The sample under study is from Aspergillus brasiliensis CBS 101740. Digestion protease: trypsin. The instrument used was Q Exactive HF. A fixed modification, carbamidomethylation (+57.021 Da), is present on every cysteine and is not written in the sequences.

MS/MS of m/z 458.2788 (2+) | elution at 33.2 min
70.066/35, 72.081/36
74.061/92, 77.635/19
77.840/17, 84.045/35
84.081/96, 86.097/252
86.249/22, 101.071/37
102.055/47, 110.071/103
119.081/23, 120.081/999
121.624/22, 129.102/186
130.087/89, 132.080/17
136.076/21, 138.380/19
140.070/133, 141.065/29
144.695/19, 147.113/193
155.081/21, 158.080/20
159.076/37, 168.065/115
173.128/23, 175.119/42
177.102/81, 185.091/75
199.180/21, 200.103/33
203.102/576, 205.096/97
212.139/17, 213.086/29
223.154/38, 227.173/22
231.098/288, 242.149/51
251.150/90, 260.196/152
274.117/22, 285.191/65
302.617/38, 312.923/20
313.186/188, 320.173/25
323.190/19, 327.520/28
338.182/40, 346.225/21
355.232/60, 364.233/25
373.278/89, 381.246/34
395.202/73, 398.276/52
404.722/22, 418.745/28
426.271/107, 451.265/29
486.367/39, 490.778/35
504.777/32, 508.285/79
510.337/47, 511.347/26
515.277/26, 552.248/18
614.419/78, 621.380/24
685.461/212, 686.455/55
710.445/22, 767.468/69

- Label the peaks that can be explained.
  147.113: y1+
260.196: y2+
373.278: y3+
486.367: y4+
614.419: y6+
685.461: y7+
231.098: b2+
129.102: y1-H2O+
130.087: y1-NH3+
213.086: b2-H2O+
74.061: a1+
203.102: a2+
200.103: AGA internal
242.149: GAI internal
313.186: AGAI internal
355.232: GAII internal
84.045: imm. E-H2O
84.081: imm. K-NH3
86.097: imm. L/I
102.055: imm. E

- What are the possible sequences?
  TEAGAIILK 99%

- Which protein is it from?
  O-methylsterigmatocystin oxidoreductase (ASPBRDRAFT_46187, A0A1L9UB58), residues 174 to 182.

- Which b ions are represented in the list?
  b2.

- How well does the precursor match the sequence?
  Computed m/z 458.2791, giving -0.7 ppm error.

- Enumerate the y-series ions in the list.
  y1, y2, y3, y4, y6 and y7.